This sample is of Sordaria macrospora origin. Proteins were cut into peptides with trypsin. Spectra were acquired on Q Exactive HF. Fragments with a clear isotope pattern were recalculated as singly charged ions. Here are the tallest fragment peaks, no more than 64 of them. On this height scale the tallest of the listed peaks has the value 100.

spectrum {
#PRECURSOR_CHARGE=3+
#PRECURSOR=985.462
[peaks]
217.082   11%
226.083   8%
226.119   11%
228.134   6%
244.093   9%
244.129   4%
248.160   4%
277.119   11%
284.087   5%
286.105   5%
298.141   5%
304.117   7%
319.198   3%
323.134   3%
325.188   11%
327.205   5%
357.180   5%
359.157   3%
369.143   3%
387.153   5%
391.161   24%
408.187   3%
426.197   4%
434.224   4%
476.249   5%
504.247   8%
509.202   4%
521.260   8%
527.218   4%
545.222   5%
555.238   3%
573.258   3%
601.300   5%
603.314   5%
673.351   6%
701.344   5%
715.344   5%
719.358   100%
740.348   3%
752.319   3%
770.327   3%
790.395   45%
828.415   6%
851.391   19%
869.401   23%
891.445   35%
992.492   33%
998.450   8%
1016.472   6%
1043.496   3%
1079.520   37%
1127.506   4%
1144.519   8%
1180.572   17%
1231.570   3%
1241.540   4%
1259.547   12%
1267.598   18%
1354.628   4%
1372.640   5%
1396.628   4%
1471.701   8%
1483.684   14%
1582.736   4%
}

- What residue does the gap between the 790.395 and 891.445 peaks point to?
  The residue mass of threonine (T) is 101.048, which matches the gap of 101.050.

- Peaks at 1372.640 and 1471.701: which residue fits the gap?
  Spacing 99.061 -> valine (V), residue mass 99.068.

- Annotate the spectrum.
  248.160: y2 +TK, 319.198: y3 +A, 434.224: y4 +S[+27.9949], 521.260: y5 +S, 719.358: y7 +PT, 790.395: y8 +A, 891.445: y9 +T, 992.492: y10 +T, 1079.520: y11 +S, 1180.572: y12 +T, 1267.598: y13 +S, 1396.628: y14 +E, 1483.684: y15 +S, 1582.736: y16 +V, 1043.496: y20++, 545.222: b5, 770.327: b7 +PQ, 869.401: b8 +V, 1016.472: b9 +F, 573.258: b10++ +E, 1259.547: b11 +N, 1372.640: b12 +I, 1471.701: b13 +V, 701.344: y7-H2O, 284.087: b3-H2O, 527.218: b5-H2O, 752.319: b7-H2O, 851.391: b8-H2O, 426.197: b8-H2O++, 998.450: b9-H2O, 1127.506: b10-H2O, 1241.540: b11-H2O, 1354.628: b12-H2O, 217.082: internal SE, 226.083: internal EN-H2O, 226.119: internal PQ, 228.134: internal QV, 244.093: internal EN, 244.129: internal DK, 277.119: internal FE, 286.105: internal SES-H2O, 304.117: internal SES, 325.188: internal PQV, 327.205: internal NIV, 359.157: internal DDK, 391.161: internal FEN, 504.247: internal QVFE, 601.300: internal PQVFE, 715.344: internal PQVFEN

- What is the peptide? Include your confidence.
  EGDDKPQVFENIVSESTSTTAPTSS[+27.9949]ATK
Conf.: fairly high, 85%
Other candidates: none close